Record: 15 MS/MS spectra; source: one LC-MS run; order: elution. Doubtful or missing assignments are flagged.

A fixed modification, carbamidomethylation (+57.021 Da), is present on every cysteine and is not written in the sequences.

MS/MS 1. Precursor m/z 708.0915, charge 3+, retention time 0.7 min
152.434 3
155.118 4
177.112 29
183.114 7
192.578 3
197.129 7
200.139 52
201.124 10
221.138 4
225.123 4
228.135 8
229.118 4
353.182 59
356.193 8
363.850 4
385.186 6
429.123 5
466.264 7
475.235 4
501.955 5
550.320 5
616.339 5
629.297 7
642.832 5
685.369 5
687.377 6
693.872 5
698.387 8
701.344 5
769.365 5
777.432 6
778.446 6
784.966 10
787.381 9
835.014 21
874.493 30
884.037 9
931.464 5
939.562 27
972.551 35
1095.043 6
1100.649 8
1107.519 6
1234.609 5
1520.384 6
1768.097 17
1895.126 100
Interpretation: NIQVVLELLKALEENRLK
How sure: 90%
Molecular formula: C95H168N26O28
Monoisotopic mass: 2121.2521 Da
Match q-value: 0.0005
Measured neutral mass: 2121.253 Da
Identified fragments:
152.434 3 ?
155.118 4 ?
177.112 29 ?
183.114 7 ?
192.578 3 ?
197.129 7 ?
200.139 52 a2
201.124 10 ?
221.138 4 ?
225.123 4 ?
228.135 8 b2
229.118 4 ?
353.182 59 ?
356.193 8 b3
363.850 4 ?
385.186 6 ?
429.123 5 ?
466.264 7 ?
475.235 4 ?
501.955 5 ?
550.320 5 ?
616.339 5 ?
629.297 7 ?
642.832 5 ?
685.369 5 ?
687.377 6 ?
693.872 5 ?
698.387 8 ?
701.344 5 ?
769.365 5 ?
777.432 6 ?
778.446 6 b7-H2O
784.966 10 y13 2+
787.381 9 ?
835.014 21 ?
874.493 30 ?
884.037 9 y15 2+
931.464 5 ?
939.562 27 y16-NH3 2+
972.551 35 y8
1095.043 6 ?
1100.649 8 y9
1107.519 6 ?
1234.609 5 ?
1520.384 6 ?
1768.097 17 ?
1895.126 100 y16

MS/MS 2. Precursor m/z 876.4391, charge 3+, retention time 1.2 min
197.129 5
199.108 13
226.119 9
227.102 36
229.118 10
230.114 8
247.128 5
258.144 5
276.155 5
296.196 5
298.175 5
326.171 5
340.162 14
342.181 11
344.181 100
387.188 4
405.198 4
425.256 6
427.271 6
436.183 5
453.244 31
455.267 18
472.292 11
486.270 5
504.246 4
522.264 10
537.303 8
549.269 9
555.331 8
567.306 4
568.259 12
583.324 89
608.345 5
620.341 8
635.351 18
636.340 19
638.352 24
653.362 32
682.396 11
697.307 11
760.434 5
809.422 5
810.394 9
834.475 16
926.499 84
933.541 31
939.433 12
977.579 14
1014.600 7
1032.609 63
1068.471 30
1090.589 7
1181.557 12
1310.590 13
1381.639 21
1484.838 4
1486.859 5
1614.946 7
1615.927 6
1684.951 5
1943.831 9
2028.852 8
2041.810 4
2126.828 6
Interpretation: SSFNISLSPSLLAEIEEIEYEEK
How sure: 99%
Molecular formula: C117H183N25O43
Monoisotopic mass: 2626.2902 Da
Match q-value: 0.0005
Measured neutral mass: 2626.295 Da
Identified fragments:
197.129 5 ?
199.108 13 ?
226.119 9 ?
227.102 36 ?
229.118 10 ?
230.114 8 ?
247.128 5 ?
258.144 5 y2-H2O
276.155 5 y2
296.196 5 ?
298.175 5 ?
326.171 5 ?
340.162 14 ?
342.181 11 ?
344.181 100 ?
387.188 4 y3-H2O
405.198 4 y3
425.256 6 ?
427.271 6 ?
436.183 5 b4
453.244 31 ?
455.267 18 ?
472.292 11 ?
486.270 5 ?
504.246 4 ?
522.264 10 ?
537.303 8 ?
549.269 9 b5
555.331 8 ?
567.306 4 ?
568.259 12 y4
583.324 89 ?
608.345 5 ?
620.341 8 ?
635.351 18 ?
636.340 19 ?
638.352 24 ?
653.362 32 ?
682.396 11 ?
697.307 11 y5
760.434 5 ?
809.422 5 ?
810.394 9 y6
834.475 16 ?
926.499 84 ?
933.541 31 ?
939.433 12 y7
977.579 14 ?
1014.600 7 ?
1032.609 63 ?
1068.471 30 y8
1090.589 7 ?
1181.557 12 y9
1310.590 13 y10
1381.639 21 y11
1484.838 4 ?
1486.859 5 ?
1614.946 7 ?
1615.927 6 ?
1684.951 5 ?
1943.831 9 ?
2028.852 8 ?
2041.810 4 ?
2126.828 6 ?

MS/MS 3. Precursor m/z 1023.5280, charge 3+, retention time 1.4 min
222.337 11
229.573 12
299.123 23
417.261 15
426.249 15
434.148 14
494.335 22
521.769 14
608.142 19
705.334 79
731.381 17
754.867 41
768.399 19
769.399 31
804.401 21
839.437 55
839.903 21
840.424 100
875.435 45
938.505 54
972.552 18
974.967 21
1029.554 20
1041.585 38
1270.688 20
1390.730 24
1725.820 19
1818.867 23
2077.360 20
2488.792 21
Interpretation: AVYDRNGYLYHGVVAAFAESLRENGIAL
How sure: 60%
Runners-up: something unlisted, probability 40%
Measured neutral mass: 3067.562 Da
Identified fragments:
222.337 11 ?
229.573 12 ?
299.123 23 ?
417.261 15 ?
426.249 15 ?
434.148 14 ?
494.335 22 ?
521.769 14 ?
608.142 19 ?
705.334 79 b12 2+
731.381 17 y14 2+
754.867 41 b13 2+
768.399 19 ?
769.399 31 ?
804.401 21 b14 2+
839.437 55 ?
839.903 21 ?
840.424 100 ?
875.435 45 b16 2+
938.505 54 ?
972.552 18 y9
974.967 21 ?
1029.554 20 ?
1041.585 38 ?
1270.688 20 ?
1390.730 24 y13
1725.820 19 ?
1818.867 23 ?
2077.360 20 ?
2488.792 21 ?

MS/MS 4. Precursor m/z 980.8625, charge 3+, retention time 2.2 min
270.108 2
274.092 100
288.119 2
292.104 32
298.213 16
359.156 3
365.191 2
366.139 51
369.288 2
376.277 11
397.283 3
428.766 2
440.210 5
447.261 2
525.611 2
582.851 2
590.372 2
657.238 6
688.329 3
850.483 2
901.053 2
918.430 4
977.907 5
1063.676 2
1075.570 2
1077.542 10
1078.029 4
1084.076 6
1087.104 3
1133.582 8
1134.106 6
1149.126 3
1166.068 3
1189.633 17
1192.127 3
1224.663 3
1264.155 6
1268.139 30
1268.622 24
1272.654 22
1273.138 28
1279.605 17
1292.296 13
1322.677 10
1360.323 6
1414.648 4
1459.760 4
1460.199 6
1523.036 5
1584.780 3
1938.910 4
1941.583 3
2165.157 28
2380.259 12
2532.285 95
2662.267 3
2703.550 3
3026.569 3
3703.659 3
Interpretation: LALVYDTPLLEKPLEIIETYRENHA
How sure: 60%
Runners-up: something unlisted, probability 40%
Measured neutral mass: 2939.566 Da
Identified fragments:
270.108 2 ?
274.092 100 ?
288.119 2 ?
292.104 32 ?
298.213 16 b3
359.156 3 ?
365.191 2 ?
366.139 51 ?
369.288 2 a4
376.277 11 ?
397.283 3 b4
428.766 2 ?
440.210 5 ?
447.261 2 ?
525.611 2 ?
582.851 2 ?
590.372 2 ?
657.238 6 ?
688.329 3 ?
850.483 2 ?
901.053 2 ?
918.430 4 ?
977.907 5 ?
1063.676 2 ?
1075.570 2 ?
1077.542 10 ?
1078.029 4 ?
1084.076 6 ?
1087.104 3 ?
1133.582 8 ?
1134.106 6 ?
1149.126 3 ?
1166.068 3 ?
1189.633 17 ?
1192.127 3 ?
1224.663 3 ?
1264.155 6 ?
1268.139 30 ?
1268.622 24 ?
1272.654 22 y21 2+
1273.138 28 ?
1279.605 17 ?
1292.296 13 ?
1322.677 10 ?
1360.323 6 ?
1414.648 4 ?
1459.760 4 ?
1460.199 6 ?
1523.036 5 ?
1584.780 3 ?
1938.910 4 ?
1941.583 3 ?
2165.157 28 y18
2380.259 12 ?
2532.285 95 ?
2662.267 3 ?
2703.550 3 ?
3026.569 3 ?
3703.659 3 ?

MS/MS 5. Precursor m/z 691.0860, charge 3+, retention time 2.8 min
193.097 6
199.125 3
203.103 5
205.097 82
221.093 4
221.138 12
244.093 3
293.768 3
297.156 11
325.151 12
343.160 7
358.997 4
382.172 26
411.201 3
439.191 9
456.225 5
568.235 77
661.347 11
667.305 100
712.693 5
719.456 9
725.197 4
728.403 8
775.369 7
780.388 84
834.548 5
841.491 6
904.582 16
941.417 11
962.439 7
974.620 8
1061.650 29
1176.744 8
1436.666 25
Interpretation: no peptide assigned
Measured neutral mass: 2070.236 Da

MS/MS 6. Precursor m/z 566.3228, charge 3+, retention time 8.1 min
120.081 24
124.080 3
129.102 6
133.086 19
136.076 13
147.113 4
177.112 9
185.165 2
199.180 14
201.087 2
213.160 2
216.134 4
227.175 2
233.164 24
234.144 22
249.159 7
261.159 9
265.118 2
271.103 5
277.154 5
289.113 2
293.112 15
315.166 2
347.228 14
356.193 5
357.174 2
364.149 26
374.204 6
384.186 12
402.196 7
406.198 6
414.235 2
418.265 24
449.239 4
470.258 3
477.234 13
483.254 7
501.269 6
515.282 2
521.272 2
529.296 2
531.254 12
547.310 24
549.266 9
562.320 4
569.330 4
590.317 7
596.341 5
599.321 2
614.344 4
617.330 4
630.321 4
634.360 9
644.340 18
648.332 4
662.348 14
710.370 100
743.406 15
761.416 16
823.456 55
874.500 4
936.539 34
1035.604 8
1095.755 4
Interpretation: FLSGSGLVLIYEALSK
How sure: 99%
Molecular formula: C80H129N17O23
Monoisotopic mass: 1695.9447 Da
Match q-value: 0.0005
Measured neutral mass: 1695.947 Da
Identified fragments:
120.081 24 imm. F
124.080 3 ?
129.102 6 y1-H2O
133.086 19 ?
136.076 13 imm. Y
147.113 4 y1
177.112 9 ?
185.165 2 LV-CO internal
199.180 14 LI-CO internal
201.087 2 EA internal
213.160 2 LV internal
216.134 4 y2-H2O
227.175 2 LI internal
233.164 24 a2
234.144 22 y2
249.159 7 IY-CO internal
261.159 9 b2
265.118 2 YE-CO internal
271.103 5 ?
277.154 5 IY internal
289.113 2 SGSG internal
293.112 15 YE internal
315.166 2 GSGL internal
347.228 14 y3
356.193 5 ?
357.174 2 ?
364.149 26 YEA internal
374.204 6 ?
384.186 12 ?
402.196 7 ?
406.198 6 IYE internal
414.235 2 ?
418.265 24 y4
449.239 4 ?
470.258 3 ?
477.234 13 IYEA internal
483.254 7 ?
501.269 6 ?
515.282 2 ?
521.272 2 a6
529.296 2 y5-H2O
531.254 12 b6-H2O
547.310 24 y5
549.266 9 b6
562.320 4 ?
569.330 4 ?
590.317 7 ?
596.341 5 ?
599.321 2 ?
614.344 4 ?
617.330 4 ?
630.321 4 ?
634.360 9 ?
644.340 18 b7-H2O
648.332 4 ?
662.348 14 b7
710.370 100 y6
743.406 15 b8-H2O
761.416 16 b8
823.456 55 y7
874.500 4 b9
936.539 34 y8
1035.604 8 y9
1095.755 4 ?

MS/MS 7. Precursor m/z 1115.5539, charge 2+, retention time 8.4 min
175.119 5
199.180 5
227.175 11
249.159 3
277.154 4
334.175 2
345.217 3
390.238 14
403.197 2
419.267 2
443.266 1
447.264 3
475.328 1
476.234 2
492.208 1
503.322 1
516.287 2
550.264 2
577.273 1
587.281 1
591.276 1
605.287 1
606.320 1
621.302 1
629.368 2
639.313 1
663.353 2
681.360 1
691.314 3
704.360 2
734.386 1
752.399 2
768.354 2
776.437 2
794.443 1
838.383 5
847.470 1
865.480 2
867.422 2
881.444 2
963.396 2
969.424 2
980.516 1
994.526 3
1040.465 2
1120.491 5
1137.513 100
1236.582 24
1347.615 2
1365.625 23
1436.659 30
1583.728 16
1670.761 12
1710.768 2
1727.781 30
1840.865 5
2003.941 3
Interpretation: IIYLGSFAEVPAMFNTWDR
How sure: 99%
Molecular formula: C105H152N24O28S
Monoisotopic mass: 2229.0929 Da
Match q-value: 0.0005
Measured neutral mass: 2229.093 Da
Identified fragments:
175.119 5 y1
199.180 5 a2
227.175 11 b2
249.159 3 IY-CO internal
277.154 4 IY internal
334.175 2 YLG internal
345.217 3 ?
390.238 14 b3
403.197 2 ?
419.267 2 ?
443.266 1 ?
447.264 3 ?
475.328 1 a4
476.234 2 ?
492.208 1 ?
503.322 1 b4
516.287 2 ?
550.264 2 ?
577.273 1 y4
587.281 1 ?
591.276 1 ?
605.287 1 ?
606.320 1 ?
621.302 1 ?
629.368 2 b6-H2O
639.313 1 ?
663.353 2 ?
681.360 1 ?
691.314 3 y5
704.360 2 ?
734.386 1 ?
752.399 2 ?
768.354 2 ?
776.437 2 b7-H2O
794.443 1 b7
838.383 5 y6
847.470 1 b8-H2O
865.480 2 b8
867.422 2 ?
881.444 2 ?
963.396 2 ?
969.424 2 y7
980.516 1 ?
994.526 3 b9
1040.465 2 y8
1120.491 5 y9-NH3
1137.513 100 y9
1236.582 24 y10
1347.615 2 y11-H2O
1365.625 23 y11
1436.659 30 y12
1583.728 16 y13
1670.761 12 y14
1710.768 2 y15-NH3
1727.781 30 y15
1840.865 5 y16
2003.941 3 y17

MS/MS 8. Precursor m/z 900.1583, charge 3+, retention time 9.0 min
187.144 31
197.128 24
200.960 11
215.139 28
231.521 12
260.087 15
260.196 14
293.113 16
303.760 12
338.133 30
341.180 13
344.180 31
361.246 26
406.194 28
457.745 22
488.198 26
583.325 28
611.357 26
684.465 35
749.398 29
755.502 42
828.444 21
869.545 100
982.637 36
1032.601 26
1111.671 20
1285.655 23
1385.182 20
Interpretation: EYLALAQGIIEEEQEINAPILTIK
How sure: 90%
Molecular formula: C122H200N28O40
Monoisotopic mass: 2697.4477 Da
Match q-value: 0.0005
Measured neutral mass: 2697.453 Da
Identified fragments:
187.144 31 LT-CO internal
197.128 24 LT-H2O internal
200.960 11 ?
215.139 28 LT internal
231.521 12 ?
260.087 15 ?
260.196 14 y2
293.113 16 b2
303.760 12 ?
338.133 30 ?
341.180 13 ?
344.180 31 ?
361.246 26 y3
406.194 28 b3
457.745 22 ?
488.198 26 ?
583.325 28 ?
611.357 26 y11-H2O 2+
684.465 35 y6
749.398 29 y13 2+
755.502 42 y7
828.444 21 ?
869.545 100 y8
982.637 36 y9
1032.601 26 ?
1111.671 20 y10
1285.655 23 ?
1385.182 20 ?

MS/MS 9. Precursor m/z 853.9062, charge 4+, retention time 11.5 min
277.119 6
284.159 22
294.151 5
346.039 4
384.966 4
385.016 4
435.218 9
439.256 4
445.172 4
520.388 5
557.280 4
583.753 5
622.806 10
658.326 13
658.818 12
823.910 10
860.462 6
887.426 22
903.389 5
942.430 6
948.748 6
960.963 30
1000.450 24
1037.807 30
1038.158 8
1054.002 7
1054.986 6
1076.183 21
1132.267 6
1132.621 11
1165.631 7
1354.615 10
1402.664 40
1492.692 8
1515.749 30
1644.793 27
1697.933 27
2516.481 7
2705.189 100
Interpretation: STIIVGHPEENEGEFEELSAFLDEFRFDR
How sure: 90%
Molecular formula: C152H222N38O52
Monoisotopic mass: 3411.5895 Da
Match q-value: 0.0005
Measured neutral mass: 3411.596 Da
Identified fragments:
277.119 6 EF internal
284.159 22 b3-H2O
294.151 5 ?
346.039 4 ?
384.966 4 ?
385.016 4 ?
435.218 9 y6 2+
439.256 4 ?
445.172 4 ?
520.388 5 ?
557.280 4 ?
583.753 5 ?
622.806 10 y9 2+
658.326 13 y10 2+
658.818 12 ?
823.910 10 ?
860.462 6 ?
887.426 22 y14 2+
903.389 5 ?
942.430 6 ?
948.748 6 ?
960.963 30 y15 2+
1000.450 24 ?
1037.807 30 y26 3+
1038.158 8 ?
1054.002 7 y17 2+
1054.986 6 ?
1076.183 21 ?
1132.267 6 ?
1132.621 11 ?
1165.631 7 ?
1354.615 10 ?
1402.664 40 y11
1492.692 8 b14
1515.749 30 y12
1644.793 27 y13
1697.933 27 ?
2516.481 7 ?
2705.189 100 y22

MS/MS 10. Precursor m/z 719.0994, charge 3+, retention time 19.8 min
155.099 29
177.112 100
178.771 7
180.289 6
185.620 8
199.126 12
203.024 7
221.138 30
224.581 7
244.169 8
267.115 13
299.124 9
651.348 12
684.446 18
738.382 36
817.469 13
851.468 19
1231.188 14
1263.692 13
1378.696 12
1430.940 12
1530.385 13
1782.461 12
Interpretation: unidentified
Measured neutral mass: 2154.276 Da

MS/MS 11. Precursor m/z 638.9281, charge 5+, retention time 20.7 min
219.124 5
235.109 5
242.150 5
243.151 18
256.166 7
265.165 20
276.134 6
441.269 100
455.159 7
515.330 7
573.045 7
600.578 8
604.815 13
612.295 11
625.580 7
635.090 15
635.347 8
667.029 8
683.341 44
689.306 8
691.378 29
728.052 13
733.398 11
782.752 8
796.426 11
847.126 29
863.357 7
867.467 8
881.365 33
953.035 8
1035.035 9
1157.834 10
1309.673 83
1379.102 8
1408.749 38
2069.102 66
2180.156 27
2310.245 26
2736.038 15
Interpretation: FGSEFSPELQASFQKVVTGVANALAHRYH
How sure: 90%
Molecular formula: C145H216N40O42
Monoisotopic mass: 3189.5996 Da
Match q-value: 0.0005
Measured neutral mass: 3189.604 Da
Identified fragments:
219.124 5 ?
235.109 5 FS internal
242.150 5 LQ internal
243.151 18 ?
256.166 7 ALA internal
265.165 20 ?
276.134 6 FQ internal
441.269 100 ?
455.159 7 ?
515.330 7 ?
573.045 7 ?
600.578 8 ?
604.815 13 y11 2+
612.295 11 y4
625.580 7 ?
635.090 15 ?
635.347 8 ?
667.029 8 ?
683.341 44 y5
689.306 8 ?
691.378 29 ?
728.052 13 ?
733.398 11 ?
782.752 8 ?
796.426 11 y6
847.126 29 ?
863.357 7 b8-H2O
867.467 8 y7
881.365 33 b8
953.035 8 ?
1035.035 9 y19 2+
1157.834 10 ?
1309.673 83 y12
1379.102 8 ?
1408.749 38 y13
2069.102 66 y19
2180.156 27 y20-NH3
2310.245 26 y21
2736.038 15 ?

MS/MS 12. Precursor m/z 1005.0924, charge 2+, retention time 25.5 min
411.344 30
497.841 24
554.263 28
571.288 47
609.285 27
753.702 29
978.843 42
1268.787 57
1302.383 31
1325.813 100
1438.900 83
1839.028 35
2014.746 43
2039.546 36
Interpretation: SQQNILGIINTIGLGNILK
How sure: 60%
Runners-up: something unlisted, probability 40%
Measured neutral mass: 2008.170 Da
Identified fragments:
411.344 30 ?
497.841 24 ?
554.263 28 b5-NH3
571.288 47 b5
609.285 27 ?
753.702 29 ?
978.843 42 ?
1268.787 57 y12
1302.383 31 ?
1325.813 100 y13
1438.900 83 y14
1839.028 35 ?
2014.746 43 ?
2039.546 36 ?

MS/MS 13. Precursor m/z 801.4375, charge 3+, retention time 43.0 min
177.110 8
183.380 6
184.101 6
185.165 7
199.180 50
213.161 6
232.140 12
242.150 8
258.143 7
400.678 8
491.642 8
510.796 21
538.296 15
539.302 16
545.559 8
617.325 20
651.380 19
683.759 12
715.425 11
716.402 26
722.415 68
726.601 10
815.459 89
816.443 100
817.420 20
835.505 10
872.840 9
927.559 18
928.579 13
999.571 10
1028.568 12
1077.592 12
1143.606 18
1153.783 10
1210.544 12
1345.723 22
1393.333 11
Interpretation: none found
Measured neutral mass: 2401.291 Da

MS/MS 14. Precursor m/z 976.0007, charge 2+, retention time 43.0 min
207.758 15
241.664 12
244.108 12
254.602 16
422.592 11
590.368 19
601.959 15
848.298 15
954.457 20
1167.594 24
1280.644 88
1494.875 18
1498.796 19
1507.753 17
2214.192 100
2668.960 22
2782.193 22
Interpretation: GWTVNLGGVLGGQVYDSTK
How sure: 60%
Runners-up: something unlisted, probability 40%
Measured neutral mass: 1949.987 Da
Identified fragments:
207.758 15 ?
241.664 12 ?
244.108 12 b2
254.602 16 ?
422.592 11 ?
590.368 19 ?
601.959 15 ?
848.298 15 ?
954.457 20 y9
1167.594 24 ?
1280.644 88 y13
1494.875 18 ?
1498.796 19 ?
1507.753 17 y15
2214.192 100 ?
2668.960 22 ?
2782.193 22 ?

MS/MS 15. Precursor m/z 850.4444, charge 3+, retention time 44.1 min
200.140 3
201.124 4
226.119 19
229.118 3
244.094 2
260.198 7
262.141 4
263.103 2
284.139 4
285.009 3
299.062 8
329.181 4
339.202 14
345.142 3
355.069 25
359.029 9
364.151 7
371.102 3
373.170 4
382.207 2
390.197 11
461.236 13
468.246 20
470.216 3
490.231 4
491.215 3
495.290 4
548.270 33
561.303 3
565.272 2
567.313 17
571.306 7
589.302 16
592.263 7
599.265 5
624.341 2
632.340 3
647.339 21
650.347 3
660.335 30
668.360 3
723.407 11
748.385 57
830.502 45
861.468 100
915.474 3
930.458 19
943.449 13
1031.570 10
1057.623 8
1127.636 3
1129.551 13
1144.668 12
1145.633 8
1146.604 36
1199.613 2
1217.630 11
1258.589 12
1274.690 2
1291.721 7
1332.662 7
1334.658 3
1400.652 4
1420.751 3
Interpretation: APTGYVAPWWEFSNITNELLLK
How sure: 90%
Molecular formula: C122H177N27O33
Monoisotopic mass: 2548.3002 Da
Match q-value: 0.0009
Measured neutral mass: 2548.311 Da
Identified fragments:
200.140 3 ?
201.124 4 ?
226.119 19 ?
229.118 3 ?
244.094 2 ?
260.198 7 y2
262.141 4 ?
263.103 2 ?
284.139 4 ?
285.009 3 ?
299.062 8 ?
329.181 4 NIT internal
339.202 14 ?
345.142 3 TNE internal
355.069 25 ?
359.029 9 ?
364.151 7 EFS internal
371.102 3 ?
373.170 4 ?
382.207 2 ?
390.197 11 ?
461.236 13 ?
468.246 20 ?
470.216 3 PWW internal
490.231 4 b5
491.215 3 ?
495.290 4 ?
548.270 33 ?
561.303 3 a6
565.272 2 ?
567.313 17 ?
571.306 7 ?
589.302 16 b6
592.263 7 ?
599.265 5 PWWE internal
624.341 2 ?
632.340 3 a7
647.339 21 ?
650.347 3 ?
660.335 30 b7
668.360 3 ?
723.407 11 ?
748.385 57 ?
830.502 45 y7
861.468 100 ?
915.474 3 a9
930.458 19 ?
943.449 13 b9
1031.570 10 ?
1057.623 8 y9
1127.636 3 y10-NH3
1129.551 13 b10
1144.668 12 y10
1145.633 8 ?
1146.604 36 ?
1199.613 2 ?
1217.630 11 ?
1258.589 12 b11
1274.690 2 y11-NH3
1291.721 7 y11
1332.662 7 ?
1334.658 3 ?
1400.652 4 ?
1420.751 3 y12

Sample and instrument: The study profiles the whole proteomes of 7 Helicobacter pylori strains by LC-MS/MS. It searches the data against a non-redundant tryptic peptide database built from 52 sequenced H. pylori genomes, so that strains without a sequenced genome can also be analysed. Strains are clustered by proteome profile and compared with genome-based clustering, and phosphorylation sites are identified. Sample conditions: organism: Helicobacter pylori. Digested with trypsin.